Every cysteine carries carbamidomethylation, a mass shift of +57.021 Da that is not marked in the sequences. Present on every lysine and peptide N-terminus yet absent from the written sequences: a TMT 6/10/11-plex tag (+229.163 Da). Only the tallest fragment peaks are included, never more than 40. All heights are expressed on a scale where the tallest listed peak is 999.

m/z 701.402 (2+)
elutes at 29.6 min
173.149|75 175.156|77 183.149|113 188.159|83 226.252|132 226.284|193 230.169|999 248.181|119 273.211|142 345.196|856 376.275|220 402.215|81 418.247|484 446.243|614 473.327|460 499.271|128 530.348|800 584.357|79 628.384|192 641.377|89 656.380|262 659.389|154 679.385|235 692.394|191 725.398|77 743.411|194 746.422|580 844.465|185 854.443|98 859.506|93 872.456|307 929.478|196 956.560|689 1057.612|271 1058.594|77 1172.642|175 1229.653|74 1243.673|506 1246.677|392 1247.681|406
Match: DTPISEGPK - 99%
Elemental formula: C56[13C]8H106N12[15N]2O20; Calculated mass: 1400.7917 Da; Bond coverage: 8 of 8; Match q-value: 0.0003; Protein's organism: Homo sapiens; Observed mass: 1400.789 Da; Stretches of unproven order: none
Matched peaks:
173.149|75 [none] 175.156|77 [none] 183.149|113 [none] 188.159|83 [none] 226.252|132 [none] 226.284|193 [none] 230.169|999 [whole tag] 248.181|119 [none] 273.211|142 [none] 345.196|856 [b1] 376.275|220 [y1] 402.215|81 [none] 418.247|484 [a2] 446.243|614 [b2] 473.327|460 [y2] 499.271|128 [none] 530.348|800 [y3] 584.357|79 [none] 628.384|192 [a4] 641.377|89 [y4-18] 656.380|262 [b4] 659.389|154 [y4] 679.385|235 [none] 692.394|191 [prec-18^2+] 725.398|77 [b5-18] 743.411|194 [b5] 746.422|580 [y5] 844.465|185 [none] 854.443|98 [b6-18] 859.506|93 [y6] 872.456|307 [b6] 929.478|196 [b7] 956.560|689 [y7] 1057.612|271 [y8] 1058.594|77 [none] 1172.642|175 [none] 1229.653|74 [none] 1243.673|506 [none] 1246.677|392 [none] 1247.681|406 [none]

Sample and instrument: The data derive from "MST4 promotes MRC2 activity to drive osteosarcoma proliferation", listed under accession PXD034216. This sample is of Homo sapiens origin. Sample details: strain: SaOS-2; material: osteosarcoma cells; tmt mix: MST4 overexpression and empty vector control, three replicates each. The protease here was trypsin. MS2 spectra: HCD, acquired on Orbitrap Fusion.